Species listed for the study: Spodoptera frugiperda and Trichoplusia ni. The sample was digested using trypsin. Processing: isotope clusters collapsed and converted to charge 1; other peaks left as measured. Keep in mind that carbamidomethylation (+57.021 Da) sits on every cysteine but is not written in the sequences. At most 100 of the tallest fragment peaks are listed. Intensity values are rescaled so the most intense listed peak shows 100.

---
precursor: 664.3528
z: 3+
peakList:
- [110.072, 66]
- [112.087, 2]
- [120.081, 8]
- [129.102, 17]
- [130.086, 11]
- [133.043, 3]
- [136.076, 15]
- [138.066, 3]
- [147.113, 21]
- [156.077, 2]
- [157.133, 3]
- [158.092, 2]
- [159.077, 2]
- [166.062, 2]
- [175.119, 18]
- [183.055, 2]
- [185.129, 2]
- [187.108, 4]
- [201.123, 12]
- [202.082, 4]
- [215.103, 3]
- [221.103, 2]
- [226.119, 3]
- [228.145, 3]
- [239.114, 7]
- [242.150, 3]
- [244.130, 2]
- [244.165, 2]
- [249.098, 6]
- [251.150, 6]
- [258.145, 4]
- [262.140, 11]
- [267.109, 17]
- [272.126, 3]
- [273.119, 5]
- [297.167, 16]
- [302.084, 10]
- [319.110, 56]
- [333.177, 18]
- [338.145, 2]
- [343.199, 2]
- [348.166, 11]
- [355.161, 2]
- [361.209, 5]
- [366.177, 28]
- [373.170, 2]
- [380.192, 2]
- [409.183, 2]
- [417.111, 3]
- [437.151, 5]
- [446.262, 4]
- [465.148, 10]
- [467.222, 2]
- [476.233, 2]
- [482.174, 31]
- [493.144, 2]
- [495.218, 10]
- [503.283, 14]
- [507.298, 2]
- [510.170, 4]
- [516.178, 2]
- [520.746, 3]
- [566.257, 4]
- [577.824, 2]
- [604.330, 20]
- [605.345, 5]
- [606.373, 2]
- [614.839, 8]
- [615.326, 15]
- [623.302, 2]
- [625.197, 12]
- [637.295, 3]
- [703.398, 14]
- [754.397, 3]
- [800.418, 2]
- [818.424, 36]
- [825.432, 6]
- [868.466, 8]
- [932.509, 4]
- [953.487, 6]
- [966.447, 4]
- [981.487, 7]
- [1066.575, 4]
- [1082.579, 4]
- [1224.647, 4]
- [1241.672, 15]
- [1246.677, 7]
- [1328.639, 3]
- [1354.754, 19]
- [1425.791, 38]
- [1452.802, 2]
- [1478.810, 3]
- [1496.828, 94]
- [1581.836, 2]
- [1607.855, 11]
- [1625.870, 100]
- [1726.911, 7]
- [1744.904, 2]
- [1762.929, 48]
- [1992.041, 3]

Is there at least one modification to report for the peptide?
No modifications to list.

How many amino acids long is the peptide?
The peptide has 18 residues.

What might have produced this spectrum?
- DLHEAALSALQARPNTQR [0.99]

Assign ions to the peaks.
110.072 [immonium H]; 112.087 [immonium R-NH3]; 157.133 [int. AL-CO]; 158.092 [y1-NH3]; 159.077 [int. SA]; 175.119 [y1]; 185.129 [int. AL]; 201.123 [a2]; 228.145 [int. AR]; 239.114 [int. HE-CO]; 242.150 [int. LQ]; 249.098 [int. HE-H2O]; 251.150 [int. LH]; 267.109 [int. HE]; 272.126 [int. EAA]; 338.145 [int. HEA]; 343.199 [int. AALS]; 348.166 [b3-H2O]; 366.177 [b3]; 380.192 [int. LHE]; 409.183 [int. HEAA]; 467.222 [a4]; 495.218 [b4]; 566.257 [b5]; 577.824 [y10^2]; 615.326 [y5]; 637.295 [b6]; 754.397 [y6-NH3]; 825.432 [y7-NH3]; 953.487 [y8-NH3]; 1066.575 [y9-NH3]; 1224.647 [y11-NH3]; 1241.672 [y11]; 1354.754 [y12]; 1425.791 [y13]; 1478.810 [y14-H2O]; 1496.828 [y14]; 1607.855 [y15-H2O]; 1625.870 [y15]; 1744.904 [y16-H2O]; 1762.929 [y16]

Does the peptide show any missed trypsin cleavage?
None.

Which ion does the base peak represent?
m/z 1625.870: y15, the last 15 residues (EAALSALQARPNTQR), charge 1+.

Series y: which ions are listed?
y1, y5, y10, y11, y12, y13, y14, y15 and y16.